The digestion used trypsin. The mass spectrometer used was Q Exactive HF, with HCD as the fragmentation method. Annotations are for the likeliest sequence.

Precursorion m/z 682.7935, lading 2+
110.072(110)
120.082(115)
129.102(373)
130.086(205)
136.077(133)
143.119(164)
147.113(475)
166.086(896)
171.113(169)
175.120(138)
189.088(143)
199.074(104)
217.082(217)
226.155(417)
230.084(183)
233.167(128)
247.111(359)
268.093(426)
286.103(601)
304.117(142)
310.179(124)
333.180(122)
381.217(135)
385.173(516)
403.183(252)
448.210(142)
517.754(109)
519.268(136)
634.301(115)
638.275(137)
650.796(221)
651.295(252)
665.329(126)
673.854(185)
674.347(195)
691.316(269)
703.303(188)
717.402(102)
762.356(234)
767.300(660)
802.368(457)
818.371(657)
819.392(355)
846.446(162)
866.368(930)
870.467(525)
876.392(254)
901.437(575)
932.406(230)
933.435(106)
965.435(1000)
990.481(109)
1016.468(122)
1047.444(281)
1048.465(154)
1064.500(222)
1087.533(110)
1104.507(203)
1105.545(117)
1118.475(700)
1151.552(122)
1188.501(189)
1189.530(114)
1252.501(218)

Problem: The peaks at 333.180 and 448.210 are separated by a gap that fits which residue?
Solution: Measured gap 115.030 versus residue mass 115.027: a match to aspartate (D).

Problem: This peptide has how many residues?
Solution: 12 residues long.

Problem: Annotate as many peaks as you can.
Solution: 147.113 -> y1, 333.180 -> y3, 448.210 -> y4, 818.371 -> y7, 932.406 -> y8, 1047.444 -> y9, 1118.475 -> y10, 247.111 -> b2, 129.102 -> y1-H2O, 130.086 -> y1-NH3, 703.303 -> y6-H2O, 650.796 -> parent-CH4SO++, 651.295 -> parent-CH4SO++ M+1

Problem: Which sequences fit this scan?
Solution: VM(+15.99)ADNPSWDGEK
Match confidence: very high
Not ruled out: none

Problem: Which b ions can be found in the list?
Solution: b2.